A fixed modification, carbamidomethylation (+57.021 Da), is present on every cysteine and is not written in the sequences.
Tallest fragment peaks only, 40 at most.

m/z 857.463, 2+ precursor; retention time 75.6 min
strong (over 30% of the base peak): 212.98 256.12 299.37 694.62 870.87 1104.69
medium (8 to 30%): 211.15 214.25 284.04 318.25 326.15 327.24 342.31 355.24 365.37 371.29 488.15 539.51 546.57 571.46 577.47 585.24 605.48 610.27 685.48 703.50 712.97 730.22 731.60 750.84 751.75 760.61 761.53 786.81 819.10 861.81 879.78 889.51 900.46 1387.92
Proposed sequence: AALAPDAPFVAITGTNGK (very likely)
Calculated mass: 1712.9097 Da
Matched intensity: 52%
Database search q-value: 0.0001
Order taken from the database: P5-D6, P8-V10, A11-I12, T13-T15, N16-K18
Fragment assignments:
| m/z | ion |
|---|---|
| 318.25 | y3 +NGK |
| 577.47 | y6 +TGT |
| 761.53 | y8 +AI |
| 1104.69 | y11 +PFV |
| 1387.92 | y14 +PDA |
| 694.62 | y14(2+) |
| 730.22 | y15(2+) +A |
| 786.81 | y16(2+) +L |
| 256.12 | b3 +AAL |
| 327.24 | b4 +A |
| 539.51 | b6 +PD |
| 610.27 | b7 +A |
| 685.48 | y14-H2O(2+) |
| 299.37 | a4 |

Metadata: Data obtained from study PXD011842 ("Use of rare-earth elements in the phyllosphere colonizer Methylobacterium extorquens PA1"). The sample was obtained from Methylorubrum extorquens PA1. Sample conditions: strain: PA1; material: bacterial cells. Proteolytic enzyme: trypsin. Spectra were recorded on Orbitrap Fusion using HCD fragmentation. Expect fragment mass errors of up to 0.5 m/z.